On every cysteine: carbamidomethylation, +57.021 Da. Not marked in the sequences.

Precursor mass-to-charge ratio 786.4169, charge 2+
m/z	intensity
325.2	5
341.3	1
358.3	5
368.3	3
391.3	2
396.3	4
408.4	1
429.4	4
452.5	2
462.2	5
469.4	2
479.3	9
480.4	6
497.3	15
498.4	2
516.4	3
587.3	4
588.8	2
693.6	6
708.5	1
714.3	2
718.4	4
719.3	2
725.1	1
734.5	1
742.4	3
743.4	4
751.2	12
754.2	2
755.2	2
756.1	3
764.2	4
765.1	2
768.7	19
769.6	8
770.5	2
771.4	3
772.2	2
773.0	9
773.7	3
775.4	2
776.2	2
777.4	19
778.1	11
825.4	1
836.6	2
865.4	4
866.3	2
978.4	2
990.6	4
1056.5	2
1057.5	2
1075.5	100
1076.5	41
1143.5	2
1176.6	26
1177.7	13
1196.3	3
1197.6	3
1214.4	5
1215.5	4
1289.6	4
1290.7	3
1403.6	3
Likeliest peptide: APNLTPLFMASAPNK
Chance of being right: 99%
Modified residues: none | Explained intensity: 70% | Bond coverage: 12 of 14 | Protein: Biotin--protein ligase (BPL1, P48445) | Location: 270-284 | Precursor neutral mass: 1570.819 Da
Peak identities:
325.2	5	unknown
341.3	1	unknown
358.3	5	y3
368.3	3	a4
391.3	2	unknown
396.3	4	b4
408.4	1	unknown
429.4	4	y4
452.5	2	unknown
462.2	5	unknown
469.4	2	a5
479.3	9	b5-H2O
480.4	6	unknown
497.3	15	b5
498.4	2	unknown
516.4	3	y5
587.3	4	y6
588.8	2	unknown
693.6	6	unknown
708.5	1	unknown
714.3	2	unknown
718.4	4	y7
719.3	2	y7 isotope
725.1	1	unknown
734.5	1	unknown
742.4	3	unknown
743.4	4	unknown
751.2	12	y14++
754.2	2	unknown
755.2	2	unknown
756.1	3	unknown
764.2	4	unknown
765.1	2	unknown
768.7	19	unknown
769.6	8	unknown
770.5	2	unknown
771.4	3	unknown
772.2	2	unknown
773.0	9	unknown
773.7	3	unknown
775.4	2	unknown
776.2	2	unknown
777.4	19	prec-H2O++
778.1	11	unknown
825.4	1	unknown
836.6	2	unknown
865.4	4	y8
866.3	2	y8 isotope
978.4	2	y9
990.6	4	unknown
1056.5	2	b10
1057.5	2	y10-H2O
1075.5	100	y10
1076.5	41	y10 isotope
1143.5	2	b11
1176.6	26	y11
1177.7	13	y11 isotope
1196.3	3	unknown
1197.6	3	b12-NH3
1214.4	5	b12
1215.5	4	b12 isotope
1289.6	4	y12
1290.7	3	y12 isotope
1403.6	3	y13

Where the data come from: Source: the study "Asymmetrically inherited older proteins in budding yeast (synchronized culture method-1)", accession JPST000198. Material from Saccharomyces cerevisiae was analysed. Experimental condition: material: mother cells; treatment: alpha-factor synchronization; time: one cell cycle after G1 release; fraction: fraction 23. Protein digestion was performed with trypsin. Mass spectrometer: LTQ Orbitrap. MS2 resolution: low (0.5 m/z tolerance).